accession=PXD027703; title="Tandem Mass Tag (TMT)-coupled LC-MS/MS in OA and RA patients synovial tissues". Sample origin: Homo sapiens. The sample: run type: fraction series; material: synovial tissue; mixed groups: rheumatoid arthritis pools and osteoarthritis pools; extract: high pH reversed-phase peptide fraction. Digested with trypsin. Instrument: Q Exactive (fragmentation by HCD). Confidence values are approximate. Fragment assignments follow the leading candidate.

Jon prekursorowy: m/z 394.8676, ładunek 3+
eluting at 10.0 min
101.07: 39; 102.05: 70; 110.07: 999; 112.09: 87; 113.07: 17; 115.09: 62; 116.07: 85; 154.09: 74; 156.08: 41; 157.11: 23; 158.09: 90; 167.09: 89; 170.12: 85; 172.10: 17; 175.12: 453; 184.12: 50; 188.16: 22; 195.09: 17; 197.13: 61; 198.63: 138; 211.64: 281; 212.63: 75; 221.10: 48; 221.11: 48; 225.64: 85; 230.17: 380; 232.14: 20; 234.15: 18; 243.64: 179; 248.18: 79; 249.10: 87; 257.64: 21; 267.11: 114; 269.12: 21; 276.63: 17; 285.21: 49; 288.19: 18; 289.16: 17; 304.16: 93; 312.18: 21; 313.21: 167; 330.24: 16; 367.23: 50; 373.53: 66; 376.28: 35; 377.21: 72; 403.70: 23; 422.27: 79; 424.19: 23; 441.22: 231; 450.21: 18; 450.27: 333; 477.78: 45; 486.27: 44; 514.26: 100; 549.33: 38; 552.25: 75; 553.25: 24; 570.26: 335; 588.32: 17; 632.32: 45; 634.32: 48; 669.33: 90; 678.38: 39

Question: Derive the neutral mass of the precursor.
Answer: 1181.581 Da, found by subtracting 1.00728 from the m/z and multiplying the difference by 3.

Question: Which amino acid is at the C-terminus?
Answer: Arginine [R].

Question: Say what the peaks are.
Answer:
175.12	y1
304.16	y2
441.22	y3
221.11	y3++
570.26	y4
669.33	y5
403.70	y6++
377.21	b1
514.26	b2
257.64	b2++
157.11	y1-H2O
158.09	y1-NH3
424.19	y3-NH3
552.25	y4-H2O
276.63	y4-H2O++
450.27	b2-CH4SO
549.33	b3-CH4SO
678.38	b4-CH4SO
486.27	a2
373.53	parent-CH4SO+++
249.10	internal-EH-H2O
267.11	internal-EH
102.05	imm(E)
110.07	imm(H)
112.09	imm(R-NH3)
230.17	whole tag

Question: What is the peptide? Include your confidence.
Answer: [TMT6plex]-M[Oxidation]HVEHER (high)

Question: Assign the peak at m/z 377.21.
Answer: Identity of m/z 377.21: b1 - the first residue (M), charge 1+.